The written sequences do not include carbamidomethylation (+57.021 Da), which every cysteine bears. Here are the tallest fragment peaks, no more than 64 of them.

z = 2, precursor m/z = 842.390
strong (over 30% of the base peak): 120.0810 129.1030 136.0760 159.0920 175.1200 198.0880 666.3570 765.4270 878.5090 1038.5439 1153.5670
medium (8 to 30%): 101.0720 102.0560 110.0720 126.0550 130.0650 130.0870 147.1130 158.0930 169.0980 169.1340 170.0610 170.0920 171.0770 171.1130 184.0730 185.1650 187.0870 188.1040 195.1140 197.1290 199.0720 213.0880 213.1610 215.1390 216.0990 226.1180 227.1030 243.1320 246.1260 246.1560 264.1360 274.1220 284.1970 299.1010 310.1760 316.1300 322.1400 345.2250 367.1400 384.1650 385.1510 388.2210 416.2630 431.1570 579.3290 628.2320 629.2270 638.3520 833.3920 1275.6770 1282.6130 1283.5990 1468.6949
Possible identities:
* QSWEDCIVSYAVAR (prob. 0.99)
PTMs: only the fixed ones | Chemical formula: C73H110N20O24S | Theoretical neutral mass: 1682.7723 Da | Backbone bonds with an ion: 12 of 13 | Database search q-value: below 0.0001 | Protein match: Signal recognition particle subunit SRP68 (NCU10927, A7UWE1) | Location: 152-165 | Species: Neurospora crassa | Order taken from the database: Q1-S2
Matched peaks:
a1: 101.0720
immonium E: 102.0560
immonium Y: 136.0760
y1-NH3: 158.0930
immonium W: 159.0920
int AV: 171.1130
y1: 175.1200
int IV-CO: 185.1650
a2: 188.1040
b2-H2O: 198.0880
b2-NH3: 199.0720
int IV: 213.1610
b2: 216.0990
int CI-CO: 246.1260
y2: 246.1560
int CI: 274.1220
int WE: 316.1300
int SYA: 322.1400
y3: 345.2250
b3-H2O: 384.1650
b3-NH3: 385.1510
y4: 416.2630
int WED: 431.1570
y5: 579.3290
b5-H2O: 628.2320
b5-NH3: 629.2270
y6: 666.3570
y7: 765.4270
prec-H2O 2+: 833.3920
y8: 878.5090
y9: 1038.5439
y10: 1153.5670
y11: 1282.6130
y12: 1468.6949

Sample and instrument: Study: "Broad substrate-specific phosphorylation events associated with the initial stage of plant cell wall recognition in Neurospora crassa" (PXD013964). Sample: Neurospora crassa. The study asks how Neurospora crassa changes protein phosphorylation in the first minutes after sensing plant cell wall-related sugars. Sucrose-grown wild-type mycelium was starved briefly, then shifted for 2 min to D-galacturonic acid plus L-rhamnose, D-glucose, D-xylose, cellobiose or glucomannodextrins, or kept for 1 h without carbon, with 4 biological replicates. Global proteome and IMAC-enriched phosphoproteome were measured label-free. Conditions of this sample: strain: FGSC 2489; genotype: wild type; medium: Vogel's salts, pre-grown on 2% sucrose; treatment: D-galacturonic acid + L-rhamnose; dose: 1 mM each; time: 2 minute. Enzyme used for proteolysis: trypsin. Note that the instrument was Q Exactive.